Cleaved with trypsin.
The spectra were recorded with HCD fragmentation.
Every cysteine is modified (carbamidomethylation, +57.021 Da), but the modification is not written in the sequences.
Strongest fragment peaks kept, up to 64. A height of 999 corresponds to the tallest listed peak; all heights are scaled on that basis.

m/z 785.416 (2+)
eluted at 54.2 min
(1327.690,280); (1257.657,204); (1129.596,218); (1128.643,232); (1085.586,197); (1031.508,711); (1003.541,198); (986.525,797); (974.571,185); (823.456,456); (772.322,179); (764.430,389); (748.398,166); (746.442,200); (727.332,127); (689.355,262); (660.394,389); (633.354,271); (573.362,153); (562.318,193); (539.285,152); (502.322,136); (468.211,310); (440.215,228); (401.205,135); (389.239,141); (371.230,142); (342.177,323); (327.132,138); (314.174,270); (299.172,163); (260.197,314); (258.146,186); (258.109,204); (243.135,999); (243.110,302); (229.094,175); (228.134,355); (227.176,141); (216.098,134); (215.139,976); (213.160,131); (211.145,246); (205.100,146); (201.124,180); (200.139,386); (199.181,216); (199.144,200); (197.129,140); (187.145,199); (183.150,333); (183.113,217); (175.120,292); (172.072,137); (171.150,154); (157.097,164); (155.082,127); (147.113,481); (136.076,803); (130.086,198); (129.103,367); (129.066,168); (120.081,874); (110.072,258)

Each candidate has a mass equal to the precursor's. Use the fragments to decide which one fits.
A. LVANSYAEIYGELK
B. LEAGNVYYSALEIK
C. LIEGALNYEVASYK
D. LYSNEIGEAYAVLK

Option: B; peptide: LEAGNVYYSALEIK. Compare the matched b and y ions: 4 for A, 12 for B, 2 for C and 2 for D.

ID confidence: 99%
Interpreted peaks:
129.10  y1-H2O
130.09  y1-NH3
136.08  Imm-Y
147.11  y1
215.14  a2
243.11  AGN internal
243.14  b2
258.11  EAG internal
260.20  y2
314.17  b3
342.18  AGNV internal
371.23  y3-H2O
389.24  y3
401.21  SALE internal
468.21  b5-NH3
502.32  y4
573.36  y5
660.39  y6
823.46  y7
986.53  y8
1085.59  y9
1327.69  y12
Looks chimeric with: LIVTHEAPISSGFGAEIASTVQK/3 at m/z 785.76, with b2 227.18, y5 562.32, y6 633.35, y7 746.44, b7 764.43, b9 974.57, y10 1003.54